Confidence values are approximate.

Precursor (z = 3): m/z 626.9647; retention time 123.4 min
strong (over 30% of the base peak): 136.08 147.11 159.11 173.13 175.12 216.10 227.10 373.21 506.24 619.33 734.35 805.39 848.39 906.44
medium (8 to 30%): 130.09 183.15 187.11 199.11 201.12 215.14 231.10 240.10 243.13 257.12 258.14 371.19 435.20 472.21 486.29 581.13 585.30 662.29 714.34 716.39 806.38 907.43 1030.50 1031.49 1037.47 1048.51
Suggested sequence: SQQQLEQMTADLAMER, probability 0.99
Mods: none; Formula: C75H127N23O29S2; Mass error: +5.9 ppm; Cleavages seen: 12 of 15; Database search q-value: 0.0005; Species: Caenorhabditis elegans
Assigned peaks:
y1	175.12
b2	216.10
internal QLE	371.19
y3	435.20
b4	472.21
y4	506.24
b5	585.30
y5	619.33
b6	714.34
y6	734.35
y7	805.39
y8	906.44
y9	1037.47

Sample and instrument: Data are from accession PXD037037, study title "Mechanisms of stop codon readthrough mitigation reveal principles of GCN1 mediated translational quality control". Species listed for the study: Caenorhabditis elegans and Homo sapiens. Proteins were proteolysed with trypsin. Note that the data were acquired on Q Exactive HF with HCD fragmentation.